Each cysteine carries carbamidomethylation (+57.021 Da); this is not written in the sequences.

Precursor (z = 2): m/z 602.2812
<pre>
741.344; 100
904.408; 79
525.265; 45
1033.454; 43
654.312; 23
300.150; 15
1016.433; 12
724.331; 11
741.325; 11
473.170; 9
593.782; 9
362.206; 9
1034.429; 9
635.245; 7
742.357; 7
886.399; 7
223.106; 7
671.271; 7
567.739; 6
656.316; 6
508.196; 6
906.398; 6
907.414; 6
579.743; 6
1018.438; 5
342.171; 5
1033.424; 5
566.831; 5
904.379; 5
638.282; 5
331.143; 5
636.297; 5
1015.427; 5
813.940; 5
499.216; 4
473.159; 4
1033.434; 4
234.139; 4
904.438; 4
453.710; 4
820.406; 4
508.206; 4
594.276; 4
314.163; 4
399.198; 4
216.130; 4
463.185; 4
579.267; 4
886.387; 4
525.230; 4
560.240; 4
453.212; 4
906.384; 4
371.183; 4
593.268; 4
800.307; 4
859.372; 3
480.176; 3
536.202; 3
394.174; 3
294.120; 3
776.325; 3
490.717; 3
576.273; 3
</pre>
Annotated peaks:
362.206: y3
508.206: internal SEYQ
525.265: y4
593.268: parent-H2O^2
636.297: y5-H2O
654.312: y5
741.344: y6
886.399: y7-H2O
904.408: y7
1015.427: y8-H2O
1016.433: y8-NH3
1033.454: y8
Peptide matches:
- GLEYSEYQSK (prob. 0.99)
Modified residues: none
Calculated monoisotopic mass: 1202.5455 Da
Explained intensity: 55%
Bond coverage: 6 of 9
Species: Candidatus Lokiarchaeum
Stretches of unproven order: G1-L2, Q8-K10

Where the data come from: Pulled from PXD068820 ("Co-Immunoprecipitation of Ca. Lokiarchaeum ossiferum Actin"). The sample material stems from Candidatus Lokiarchaeum ossiferum. Sample details: material: formaldehyde-crosslinked cell lysate; treatment: IgG beads (control); extract: immunoprecipitation, on-bead digest. Proteolysis was carried out with trypsin. Analysis was carried out on timsTOF HT.